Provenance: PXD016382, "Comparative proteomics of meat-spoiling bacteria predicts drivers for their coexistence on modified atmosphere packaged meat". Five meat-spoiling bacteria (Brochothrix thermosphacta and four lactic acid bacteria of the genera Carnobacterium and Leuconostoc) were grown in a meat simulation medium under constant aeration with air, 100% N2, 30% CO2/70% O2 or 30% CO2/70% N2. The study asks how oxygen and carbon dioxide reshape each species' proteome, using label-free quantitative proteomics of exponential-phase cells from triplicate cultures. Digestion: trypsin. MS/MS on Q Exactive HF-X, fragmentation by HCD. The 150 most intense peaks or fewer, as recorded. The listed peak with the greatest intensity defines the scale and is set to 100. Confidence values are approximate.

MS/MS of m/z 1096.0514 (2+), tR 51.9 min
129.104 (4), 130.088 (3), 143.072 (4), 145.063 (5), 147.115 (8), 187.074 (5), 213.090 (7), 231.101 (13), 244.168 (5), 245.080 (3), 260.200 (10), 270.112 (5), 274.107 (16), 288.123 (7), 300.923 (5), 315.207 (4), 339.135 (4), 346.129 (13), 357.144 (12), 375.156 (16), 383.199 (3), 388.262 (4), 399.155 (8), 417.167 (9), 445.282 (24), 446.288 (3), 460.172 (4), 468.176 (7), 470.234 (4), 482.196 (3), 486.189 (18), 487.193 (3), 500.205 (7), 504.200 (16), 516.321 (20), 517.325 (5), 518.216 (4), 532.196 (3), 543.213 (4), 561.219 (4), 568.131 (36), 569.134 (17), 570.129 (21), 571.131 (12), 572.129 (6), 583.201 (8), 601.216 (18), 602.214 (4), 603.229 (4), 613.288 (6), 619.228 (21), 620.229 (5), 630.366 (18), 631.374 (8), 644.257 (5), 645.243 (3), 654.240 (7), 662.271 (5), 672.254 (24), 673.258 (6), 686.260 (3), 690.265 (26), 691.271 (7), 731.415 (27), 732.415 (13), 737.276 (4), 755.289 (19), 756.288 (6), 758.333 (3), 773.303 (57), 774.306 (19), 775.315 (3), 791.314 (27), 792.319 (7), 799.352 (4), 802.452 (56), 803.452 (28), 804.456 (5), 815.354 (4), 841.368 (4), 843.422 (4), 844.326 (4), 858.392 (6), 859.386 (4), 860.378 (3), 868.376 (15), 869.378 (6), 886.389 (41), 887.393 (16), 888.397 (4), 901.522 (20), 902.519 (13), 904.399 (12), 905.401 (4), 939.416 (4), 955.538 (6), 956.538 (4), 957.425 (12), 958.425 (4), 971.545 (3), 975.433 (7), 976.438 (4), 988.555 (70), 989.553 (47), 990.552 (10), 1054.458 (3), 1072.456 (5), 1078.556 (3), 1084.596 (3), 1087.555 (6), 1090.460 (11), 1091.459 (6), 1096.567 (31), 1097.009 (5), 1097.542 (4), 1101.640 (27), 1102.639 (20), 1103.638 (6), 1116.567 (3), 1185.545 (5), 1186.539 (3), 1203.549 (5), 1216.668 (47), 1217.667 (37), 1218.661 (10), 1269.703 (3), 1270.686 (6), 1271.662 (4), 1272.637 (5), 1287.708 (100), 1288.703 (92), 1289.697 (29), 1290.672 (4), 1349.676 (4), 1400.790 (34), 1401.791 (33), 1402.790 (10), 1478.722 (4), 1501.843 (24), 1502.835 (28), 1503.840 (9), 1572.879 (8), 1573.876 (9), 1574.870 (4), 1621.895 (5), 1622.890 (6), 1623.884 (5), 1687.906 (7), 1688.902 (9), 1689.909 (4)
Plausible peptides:
- SGETEDATIADISVATNAGQIK [0.99]
Chemical formula: C90H151N25O38; Calculated mass: 2190.0652 Da; Error: +10.5 ppm; Explained intensity: 79%; Observed mass: 2190.088 Da
Ion assignments: 147.115 is y1, 260.200 is y2, 388.262 is y3, 445.282 is y4, 516.321 is y5, 630.366 is y6, 731.415 is y7, 802.452 is y8, 901.522 is y9, 988.555 is y10, 1101.640 is y11, 1216.668 is y12, 1287.708 is y13, 1400.790 is y14, 1501.843 is y15, 1572.879 is y16, 1687.906 is y17, 145.063 is b2, 274.107 is b3, 375.156 is b4, 504.200 is b5, 619.228 is b6, 690.265 is b7, 791.314 is b8, 904.399 is b9, 975.433 is b10, 1090.460 is b11, 1203.549 is b12, 129.104 is y1-H2O, 130.088 is y1-NH3, 1269.703 is y13-H2O, 1270.686 is y13-NH3, 357.144 is b4-H2O, 486.189 is b5-H2O, 601.216 is b6-H2O, 672.254 is b7-H2O, 773.303 is b8-H2O, 886.389 is b9-H2O, 957.425 is b10-H2O, 1072.456 is b11-H2O, 1185.545 is b12-H2O, 662.271 is a7, 187.074 is internal GE, 213.090 is internal ET-H2O, 231.101 is internal ET, 245.080 is internal ED, 270.112 is internal GET-H2O, 288.123 is internal GET, 346.129 is internal TED, 417.167 is internal GETE, 446.288 is y4+i, 487.193 is b5-H2O+i, 517.325 is y5+i, 602.214 is b6-H2O+i, 620.229 is b6+i, 631.374 is y6+i, 673.258 is b7-H2O+i, 691.271 is b7+i, 732.415 is y7+i, 774.306 is b8-H2O+i, 775.315 is b8-H2O+2i, 792.319 is b8+i, 803.452 is y8+i, 804.456 is y8+2i, 887.393 is b9-H2O+i, 888.397 is b9-H2O+2i, 902.519 is y9+i, 905.401 is b9+i, 958.425 is b10-H2O+i, 976.438 is b10+i, 989.553 is y10+i, 990.552 is y10+2i, 1091.459 is b11+i, 1102.639 is y11+i, 1103.638 is y11+2i, 1186.539 is b12-H2O+i, 1217.667 is y12+i, 1218.661 is y12+2i, 1288.703 is y13+i, 1289.697 is y13+2i, 1401.791 is y14+i, 1402.790 is y14+2i, 1502.835 is y15+i, 1503.840 is y15+2i, 1573.876 is y16+i, 1574.870 is y16+2i, 1688.902 is y17+i, 1689.909 is y17+2i